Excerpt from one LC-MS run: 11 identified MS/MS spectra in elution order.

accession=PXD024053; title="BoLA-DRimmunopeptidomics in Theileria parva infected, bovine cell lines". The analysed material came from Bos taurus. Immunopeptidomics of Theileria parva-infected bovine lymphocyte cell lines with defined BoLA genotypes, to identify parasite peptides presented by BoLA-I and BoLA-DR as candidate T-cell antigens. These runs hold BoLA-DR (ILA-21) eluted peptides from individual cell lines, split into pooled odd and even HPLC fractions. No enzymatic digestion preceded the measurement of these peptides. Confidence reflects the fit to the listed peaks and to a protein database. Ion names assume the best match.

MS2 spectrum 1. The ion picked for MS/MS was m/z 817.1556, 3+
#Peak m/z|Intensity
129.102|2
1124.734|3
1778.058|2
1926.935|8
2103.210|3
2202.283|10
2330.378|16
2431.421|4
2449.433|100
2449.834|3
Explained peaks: 1124.734 b9 | 1778.058 b15 | 2103.210 b18 | 2202.283 b19 | 2330.378 b20 | 2449.433 p
Peptide: KRLRKAKKDAPPMEKPEVVKT, 90%
Theoretical neutral mass: 2448.4363 Da | Bond coverage: 5 of 20 | Protein match: Small ribosomal subunit protein uS19 (RPS15, Q56K10) | Protein's organism: Bos taurus

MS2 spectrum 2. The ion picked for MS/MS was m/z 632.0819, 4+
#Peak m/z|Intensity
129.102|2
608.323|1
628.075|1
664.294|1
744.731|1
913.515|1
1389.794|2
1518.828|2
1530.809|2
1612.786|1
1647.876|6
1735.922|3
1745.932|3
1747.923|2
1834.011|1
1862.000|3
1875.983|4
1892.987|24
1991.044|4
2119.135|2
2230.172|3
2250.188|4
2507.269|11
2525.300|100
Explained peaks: 664.294 y5 | 1612.786 y13 | 913.515 b8 | 1389.794 b12 | 1518.828 b13 | 1647.876 b14 | 1862.000 b16 | 1991.044 b17 | 2119.135 b18 | 2250.188 b19 | 1834.011 a16 | 2525.300 p
Peptide: SRQVGKEKGKYKEETIEKMQE, 90%
Theoretical neutral mass: 2524.2955 Da | Bond coverage: 8 of 20

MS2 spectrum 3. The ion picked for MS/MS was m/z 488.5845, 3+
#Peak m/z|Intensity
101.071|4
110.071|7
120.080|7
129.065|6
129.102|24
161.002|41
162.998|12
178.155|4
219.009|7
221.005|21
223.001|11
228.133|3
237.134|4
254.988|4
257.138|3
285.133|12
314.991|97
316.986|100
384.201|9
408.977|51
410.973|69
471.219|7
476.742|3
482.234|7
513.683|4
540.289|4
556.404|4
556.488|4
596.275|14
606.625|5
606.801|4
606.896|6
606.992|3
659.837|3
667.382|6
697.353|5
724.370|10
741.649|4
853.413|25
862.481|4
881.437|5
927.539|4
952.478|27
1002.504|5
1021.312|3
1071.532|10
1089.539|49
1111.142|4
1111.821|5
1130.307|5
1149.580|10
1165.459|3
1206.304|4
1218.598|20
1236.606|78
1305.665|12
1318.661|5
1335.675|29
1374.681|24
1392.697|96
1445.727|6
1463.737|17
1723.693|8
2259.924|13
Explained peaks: 482.234 y4 | 596.275 y5 | 724.370 y6 | 853.413 y7 | 952.478 y8 | 476.742 y8 2+ | 1089.539 y9 | 1236.606 y10 | 1335.675 y11 | 1392.697 y12 | 129.065 b2 | 228.133 b3 | 1071.532 y9-H2O | 1218.598 y10-H2O | 1374.681 y12-H2O | 101.071 a2 | 1463.737 p | 237.134 HV internal | 257.138 FH-CO internal | 285.133 FH internal | 384.201 VFH internal | 110.071 imm. H | 120.080 imm. F
Peptide: AGVFHVEKNGRYS, 99%
Theoretical neutral mass: 1462.7317 Da | Bond coverage: 9 of 12 | Protein match: CD44 antigen (CD44, Q29423) | Protein's organism: Bos taurus

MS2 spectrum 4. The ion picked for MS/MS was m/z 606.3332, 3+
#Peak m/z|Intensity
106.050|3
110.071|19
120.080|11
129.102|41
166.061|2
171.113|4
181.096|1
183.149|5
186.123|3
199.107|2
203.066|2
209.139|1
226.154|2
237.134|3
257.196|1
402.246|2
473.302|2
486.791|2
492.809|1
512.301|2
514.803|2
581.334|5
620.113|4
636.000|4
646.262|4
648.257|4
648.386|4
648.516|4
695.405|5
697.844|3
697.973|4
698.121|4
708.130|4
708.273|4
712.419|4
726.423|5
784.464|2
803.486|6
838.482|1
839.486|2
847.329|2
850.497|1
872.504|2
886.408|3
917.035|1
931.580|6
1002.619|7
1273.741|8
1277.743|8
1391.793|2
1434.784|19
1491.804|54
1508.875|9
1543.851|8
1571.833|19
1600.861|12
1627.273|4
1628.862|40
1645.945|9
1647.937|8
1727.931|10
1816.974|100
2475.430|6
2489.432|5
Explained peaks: 886.408 y9 | 186.123 b2 | 803.486 b7 | 402.246 b7 2+ | 931.580 b8 | 1002.619 b9 | 1491.804 b14 | 1628.862 b15 | 1727.931 b16 | 171.113 y2-H2O | 492.809 b9-H2O 2+ | 1600.861 a15 | 1816.974 p | 110.071 imm. H
Peptide: GKRGKYIKATDAMAHVA, 90%
Theoretical neutral mass: 1815.9778 Da | Bond coverage: 7 of 16

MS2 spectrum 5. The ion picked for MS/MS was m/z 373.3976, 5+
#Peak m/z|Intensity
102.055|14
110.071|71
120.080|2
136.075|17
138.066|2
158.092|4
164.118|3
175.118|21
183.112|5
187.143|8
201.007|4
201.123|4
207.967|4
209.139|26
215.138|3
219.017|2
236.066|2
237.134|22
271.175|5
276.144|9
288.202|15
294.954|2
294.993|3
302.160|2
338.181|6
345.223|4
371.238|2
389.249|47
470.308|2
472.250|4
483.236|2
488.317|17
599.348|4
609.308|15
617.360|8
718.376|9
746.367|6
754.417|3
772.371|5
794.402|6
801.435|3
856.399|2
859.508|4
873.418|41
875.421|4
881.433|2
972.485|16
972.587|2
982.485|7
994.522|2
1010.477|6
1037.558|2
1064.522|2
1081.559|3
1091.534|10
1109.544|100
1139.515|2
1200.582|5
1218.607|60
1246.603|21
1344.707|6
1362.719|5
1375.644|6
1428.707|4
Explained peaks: 175.118 y1 | 288.202 y2 | 389.249 y3 | 488.317 y4 | 617.360 y5 | 754.417 y6 | 1109.544 b10 | 1246.603 b11 | 1375.644 b12 | 158.092 y1-NH3 | 271.175 y2-NH3 | 371.238 y3-H2O | 470.308 y4-H2O | 599.348 y5-H2O | 1091.534 b10-H2O | 1218.607 a11 | 183.112 VT-H2O internal | 187.143 TL-CO internal | 201.123 VT internal | 209.139 HV-CO internal | 215.138 TL internal | 237.134 HV internal | 338.181 HVT internal | 102.055 imm. E | 110.071 imm. H
Peptide: AHVTHHPISEHEVTLR, 90%
Theoretical neutral mass: 1861.9547 Da | Bond coverage: 6 of 15

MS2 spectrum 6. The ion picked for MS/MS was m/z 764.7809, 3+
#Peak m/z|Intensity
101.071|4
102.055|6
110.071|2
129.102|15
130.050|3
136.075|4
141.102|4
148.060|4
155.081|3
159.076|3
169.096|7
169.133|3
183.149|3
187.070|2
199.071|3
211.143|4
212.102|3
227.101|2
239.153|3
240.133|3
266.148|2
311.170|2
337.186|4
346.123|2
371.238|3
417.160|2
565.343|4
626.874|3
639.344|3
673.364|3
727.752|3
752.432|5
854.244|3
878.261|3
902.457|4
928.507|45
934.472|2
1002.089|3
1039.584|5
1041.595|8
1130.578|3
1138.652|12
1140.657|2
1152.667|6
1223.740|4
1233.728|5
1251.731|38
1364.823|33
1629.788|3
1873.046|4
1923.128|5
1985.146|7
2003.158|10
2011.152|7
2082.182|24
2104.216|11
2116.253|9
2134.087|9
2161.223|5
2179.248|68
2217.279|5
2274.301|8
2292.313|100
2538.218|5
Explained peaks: 928.507 y9 | 1041.595 y10 | 1140.657 y11 | 2011.152 y21 | 2082.182 y22 | 2179.248 y23 | 211.143 b2 | 1152.667 b13 | 1251.731 b14 | 1364.823 b15 | 2003.158 b21 | 1002.089 b21 2+ | 2116.253 b22 | 2217.279 b23 | 159.076 y2-H2O | 2161.223 y23-H2O | 1233.728 b14-H2O | 1985.146 b21-H2O | 183.149 a2 | 1223.740 a14 | 2292.313 p | 141.102 PA-CO internal | 169.096 PA internal | 227.101 PE internal | 639.344 PELNGK internal | 102.055 imm. E
Peptide: IPASTGAAKAVGKVIPELNGKLTG, 90%
Theoretical neutral mass: 2291.3213 Da | Bond coverage: 9 of 23 | Protein match: Glyceraldehyde-3-phosphate dehydrogenase (GAPDH, P10096) | Protein's organism: Bos taurus

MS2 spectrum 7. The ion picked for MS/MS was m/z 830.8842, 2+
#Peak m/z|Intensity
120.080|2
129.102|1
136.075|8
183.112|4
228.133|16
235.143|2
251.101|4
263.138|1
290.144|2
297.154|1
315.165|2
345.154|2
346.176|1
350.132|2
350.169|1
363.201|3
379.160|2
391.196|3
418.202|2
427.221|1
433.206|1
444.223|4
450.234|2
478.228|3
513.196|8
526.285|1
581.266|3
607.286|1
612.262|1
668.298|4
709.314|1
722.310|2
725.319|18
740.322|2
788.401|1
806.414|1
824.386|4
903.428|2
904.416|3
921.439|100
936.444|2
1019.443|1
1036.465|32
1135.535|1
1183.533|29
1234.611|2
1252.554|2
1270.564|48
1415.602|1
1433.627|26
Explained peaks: 290.144 y2 | 418.202 y3 | 581.266 y4 | 668.298 y5 | 725.319 y6 | 824.386 y7 | 921.439 y8 | 1036.465 y9 | 1183.533 y10 | 1270.564 y11 | 1433.627 y12 | 228.133 b3 | 391.196 b4 | 478.228 b5 | 740.322 b7 | 936.444 b9 | 903.428 y8-H2O | 904.416 y8-NH3 | 1019.443 y9-NH3 | 1252.554 y11-H2O | 607.286 b6-H2O | 722.310 b7-H2O | 363.201 a4 | 450.234 a5 | 235.143 VY-CO internal | 251.101 YS internal | 263.138 VY internal | 350.132 SFD internal | 350.169 VYS internal | 379.160 SYQ internal | 513.196 YSFD internal | 120.080 imm. F | 136.075 imm. Y
Peptide: GAVYSFDPVGSYQRD, 99%
Theoretical neutral mass: 1659.7529 Da | Bond coverage: 11 of 14 | Protein match: Proteasome subunit beta type-1 (PSMB1, Q2TBX6) | Protein's organism: Bos taurus

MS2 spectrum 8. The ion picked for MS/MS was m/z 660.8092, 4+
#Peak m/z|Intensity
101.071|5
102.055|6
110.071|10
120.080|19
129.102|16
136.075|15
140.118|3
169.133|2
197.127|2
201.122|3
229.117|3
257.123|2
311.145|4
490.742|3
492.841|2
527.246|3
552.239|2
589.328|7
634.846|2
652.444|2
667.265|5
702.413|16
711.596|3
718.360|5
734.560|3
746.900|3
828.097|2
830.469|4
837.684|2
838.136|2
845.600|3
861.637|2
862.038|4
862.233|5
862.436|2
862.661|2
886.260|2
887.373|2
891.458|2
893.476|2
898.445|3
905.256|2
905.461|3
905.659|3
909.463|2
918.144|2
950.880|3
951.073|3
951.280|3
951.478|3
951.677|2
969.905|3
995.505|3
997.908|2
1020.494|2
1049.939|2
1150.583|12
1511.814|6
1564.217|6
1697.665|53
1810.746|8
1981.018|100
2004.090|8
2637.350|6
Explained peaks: 589.328 y5 | 702.413 y6 | 830.469 y7 | 552.239 b5 | 667.265 b6 | 1697.665 b16 | 1810.746 b17 | 969.905 b18 2+ | 101.071 imm. Q | 102.055 imm. E | 110.071 imm. H | 136.075 imm. Y
Peptide: DEHGIDPTGTYHGDSDLQLDRISV, 90%
Theoretical neutral mass: 2639.2100 Da | Bond coverage: 6 of 23 | Protein match: Tubulin beta-5 chain (TUBB5, Q2KJD0) | Protein's organism: Bos taurus

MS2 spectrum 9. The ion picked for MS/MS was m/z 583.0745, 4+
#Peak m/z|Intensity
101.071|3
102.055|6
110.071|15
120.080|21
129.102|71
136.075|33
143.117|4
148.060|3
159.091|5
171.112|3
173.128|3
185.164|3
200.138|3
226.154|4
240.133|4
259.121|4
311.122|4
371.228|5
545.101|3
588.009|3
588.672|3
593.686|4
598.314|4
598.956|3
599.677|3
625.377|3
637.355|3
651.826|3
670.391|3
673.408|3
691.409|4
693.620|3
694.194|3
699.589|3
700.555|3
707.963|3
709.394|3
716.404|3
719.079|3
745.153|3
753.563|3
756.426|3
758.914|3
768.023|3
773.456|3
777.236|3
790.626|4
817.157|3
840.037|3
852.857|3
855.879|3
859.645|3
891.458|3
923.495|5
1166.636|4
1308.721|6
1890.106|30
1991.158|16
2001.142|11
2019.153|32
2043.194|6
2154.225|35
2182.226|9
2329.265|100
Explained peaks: 148.060 y1 | 311.122 y2 | 598.314 b10 2+ | 1308.721 b11 | 588.009 b15 3+ | 1890.106 b16 | 2019.153 b17 | 2182.226 b18 | 891.458 y7-NH3 | 2001.142 b17-H2O | 1991.158 a17 | 2154.225 a18 | 2329.265 p | 102.055 imm. E | 110.071 imm. H | 136.075 imm. Y
Peptide: RRHPEYAVSVLLRLAKEYE, 90%
Theoretical neutral mass: 2328.2702 Da | Bond coverage: 6 of 18 | Protein match: Albumin (ALB, P02769) | Protein's organism: Bos taurus

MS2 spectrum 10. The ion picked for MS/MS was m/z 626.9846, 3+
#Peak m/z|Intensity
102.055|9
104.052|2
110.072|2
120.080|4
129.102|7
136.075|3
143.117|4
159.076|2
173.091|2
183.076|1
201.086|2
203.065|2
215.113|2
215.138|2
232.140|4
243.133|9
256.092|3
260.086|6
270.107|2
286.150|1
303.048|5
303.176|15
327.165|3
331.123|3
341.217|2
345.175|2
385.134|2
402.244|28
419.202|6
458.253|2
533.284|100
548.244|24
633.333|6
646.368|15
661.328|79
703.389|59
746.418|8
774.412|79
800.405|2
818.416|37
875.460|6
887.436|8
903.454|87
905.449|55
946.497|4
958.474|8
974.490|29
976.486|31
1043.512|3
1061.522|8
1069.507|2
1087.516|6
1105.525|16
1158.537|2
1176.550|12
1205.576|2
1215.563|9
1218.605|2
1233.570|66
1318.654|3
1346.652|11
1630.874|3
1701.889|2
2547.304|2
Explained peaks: 232.140 y2 | 303.176 y3 | 402.244 y4 | 533.284 y5 | 646.368 y6 | 703.389 y7 | 818.416 y8 | 905.449 y9 | 976.486 y10 | 1105.525 y11 | 1218.605 y12 | 419.202 b3 | 548.244 b4 | 661.328 b5 | 774.412 b6 | 903.454 b7 | 974.490 b8 | 1061.522 b9 | 1176.550 b10 | 1233.570 b11 | 1346.652 b12 | 215.113 y2-NH3 | 286.150 y3-NH3 | 800.405 y8-H2O | 887.436 y9-H2O | 958.474 y10-H2O | 1087.516 y11-H2O | 1043.512 b9-H2O | 1158.537 b10-H2O | 1215.563 b11-H2O | 633.333 a5 | 746.418 a6 | 875.460 a7 | 946.497 a8 | 1205.576 a11 | 1318.654 a12 | 159.076 AS internal | 173.091 EA-CO internal | 183.076 EA-H2O internal | 201.086 EA internal | 203.065 SD internal | 215.138 EI-CO internal | 243.133 EI internal | 260.086 SDG internal | 331.123 ASDG internal | 458.253 MVAR internal | 102.055 imm. E | 104.052 imm. M | 120.080 imm. F
Peptide: RFDEILEASDGIMVARG, 99%
Theoretical neutral mass: 1877.9305 Da | Bond coverage: 13 of 16

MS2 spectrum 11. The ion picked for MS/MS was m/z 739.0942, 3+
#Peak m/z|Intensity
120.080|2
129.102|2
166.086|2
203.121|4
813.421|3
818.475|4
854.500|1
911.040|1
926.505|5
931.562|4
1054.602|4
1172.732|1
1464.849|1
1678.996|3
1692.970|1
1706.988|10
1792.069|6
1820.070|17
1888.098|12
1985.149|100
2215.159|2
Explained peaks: 166.086 y1 | 813.421 y7 | 926.505 y8 | 1054.602 y9 | 1464.849 y13 | 1888.098 y17 | 1985.149 y18 | 203.121 a2 | 120.080 imm. F
Peptide: MVPPVQVSPLIKLGRYSALF, 90%
Theoretical neutral mass: 2214.2599 Da | Bond coverage: 7 of 19